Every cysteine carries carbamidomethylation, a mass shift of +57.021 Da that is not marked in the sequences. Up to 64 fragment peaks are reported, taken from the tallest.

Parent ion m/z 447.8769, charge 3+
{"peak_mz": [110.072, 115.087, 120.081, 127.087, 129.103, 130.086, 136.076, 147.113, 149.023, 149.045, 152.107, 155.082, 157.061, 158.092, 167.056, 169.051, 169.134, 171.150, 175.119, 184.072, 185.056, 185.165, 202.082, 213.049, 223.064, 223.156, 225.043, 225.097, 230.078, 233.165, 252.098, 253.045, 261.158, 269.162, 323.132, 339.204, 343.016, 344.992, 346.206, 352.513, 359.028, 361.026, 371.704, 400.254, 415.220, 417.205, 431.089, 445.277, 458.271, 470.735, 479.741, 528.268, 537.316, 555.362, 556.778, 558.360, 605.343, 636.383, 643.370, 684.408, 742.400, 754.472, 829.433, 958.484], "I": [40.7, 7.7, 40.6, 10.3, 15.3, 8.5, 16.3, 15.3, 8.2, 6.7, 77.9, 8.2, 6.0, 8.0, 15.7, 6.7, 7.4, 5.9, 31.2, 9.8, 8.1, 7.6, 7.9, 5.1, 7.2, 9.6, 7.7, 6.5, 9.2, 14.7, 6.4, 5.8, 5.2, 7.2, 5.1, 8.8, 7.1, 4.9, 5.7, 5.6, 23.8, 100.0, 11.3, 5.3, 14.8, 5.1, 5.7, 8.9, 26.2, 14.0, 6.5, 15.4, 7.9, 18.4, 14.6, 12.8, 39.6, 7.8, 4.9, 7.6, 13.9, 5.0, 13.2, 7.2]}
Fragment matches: imm. H 110.072, imm. F 120.081, y1-NH3 158.092, y1 175.119, a2 202.082, b2-NH3 213.049, b2 230.078, y8^3+ 352.513, y5^2+ 371.704, y6^2+ 415.220, y3 458.271, y7-H2O^2+ 470.735, y7^2+ 479.741, y8^2+ 528.268, y9^2+ 556.778, y4 605.343, y5 742.400, y6 829.433, y7 958.484
Peptide call: NDGPESHFSK[Crotonyl]R
Reliability: 99%
Mods: crotonylation on K10; Intensity explained: 37%; Cleavages seen: 8 of 10; Protein's organism: Escherichia coli; Stretches of unproven order: N1-D2, S9-K10

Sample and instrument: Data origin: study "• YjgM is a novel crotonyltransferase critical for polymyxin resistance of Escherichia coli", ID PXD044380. The biological material was derived from Escherichia coli. The sample: material: whole-cell protein; genotype: wild type; extract: crotonyl-lysine peptide enrichment. Proteolysis: trypsin. Measured on Q Exactive (HCD).